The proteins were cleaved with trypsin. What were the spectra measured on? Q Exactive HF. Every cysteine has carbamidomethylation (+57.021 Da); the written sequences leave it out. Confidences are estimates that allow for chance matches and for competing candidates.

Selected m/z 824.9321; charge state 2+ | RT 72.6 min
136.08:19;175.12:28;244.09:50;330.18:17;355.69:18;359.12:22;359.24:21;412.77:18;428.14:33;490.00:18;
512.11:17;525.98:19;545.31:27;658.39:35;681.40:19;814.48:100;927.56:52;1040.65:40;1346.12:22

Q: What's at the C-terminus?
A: R, that is, arginine.

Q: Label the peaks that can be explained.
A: {"175.12": "y1+ +R", "359.24": "y3+ +AL", "545.31": "y5+ +GE", "658.39": "y6+ +L", "814.48": "y8+ +GV", "927.56": "y9+ +L", "1040.65": "y10+ +L", "244.09": "b2+ +NE", "359.12": "b3+ +D", "428.14": "b4-H2O+", "136.08": "imm. Y"}

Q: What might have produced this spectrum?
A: NEDSYLLGVLGEALR (0.99)